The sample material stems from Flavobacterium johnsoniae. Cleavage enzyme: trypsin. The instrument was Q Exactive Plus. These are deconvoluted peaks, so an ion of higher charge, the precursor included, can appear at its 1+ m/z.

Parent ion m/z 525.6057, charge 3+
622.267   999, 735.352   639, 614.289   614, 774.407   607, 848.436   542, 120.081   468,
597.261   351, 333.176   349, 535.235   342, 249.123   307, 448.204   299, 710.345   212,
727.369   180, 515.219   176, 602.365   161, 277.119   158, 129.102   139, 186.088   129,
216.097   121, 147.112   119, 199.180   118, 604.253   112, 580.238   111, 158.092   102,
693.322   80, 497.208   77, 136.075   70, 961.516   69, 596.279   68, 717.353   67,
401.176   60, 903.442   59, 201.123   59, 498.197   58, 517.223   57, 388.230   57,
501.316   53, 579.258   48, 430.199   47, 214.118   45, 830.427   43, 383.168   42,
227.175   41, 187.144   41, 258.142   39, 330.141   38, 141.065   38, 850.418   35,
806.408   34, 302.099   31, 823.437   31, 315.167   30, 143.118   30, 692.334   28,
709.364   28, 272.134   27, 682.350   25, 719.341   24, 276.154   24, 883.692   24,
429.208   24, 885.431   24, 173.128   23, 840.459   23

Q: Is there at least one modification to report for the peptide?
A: Yes, it is modified: deamidation on N12.

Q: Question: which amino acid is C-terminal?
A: The residue is lysine (K).

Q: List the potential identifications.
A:
1. NANTNVIILSSN[Deamidated]GEK: very strong, 99%

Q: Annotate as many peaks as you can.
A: 147.112 [y1], 276.154 [y2], 333.176 [y3], 448.204 [y4], 535.235 [y5], 622.267 [y6], 735.352 [y7], 848.436 [y8], 961.516 [y9], 186.088 [b2], 401.176 [b4], 515.219 [b5], 614.289 [b6], 727.369 [b7], 840.459 [b8], 129.102 [y1-18], 258.142 [y2-18], 315.167 [y3-18], 517.223 [y5-18], 604.253 [y6-18], 830.427 [y8-18], 383.168 [b4-18], 497.208 [b5-18], 498.197 [b5-17], 596.279 [b6-18], 597.261 [b6-17], 709.364 [b7-18], 710.345 [b7-17], 823.437 [b8-17], 158.092 [a2], 272.134 [a3], 173.128 [internal LS-28], 199.180 [internal II-28], 201.123 [internal LS], 214.118 [internal NV], 216.097 [internal NT], 227.175 [internal II], 302.099 [internal N[Deamidated]GE], 330.141 [internal NTN], 429.208 [internal NTNV]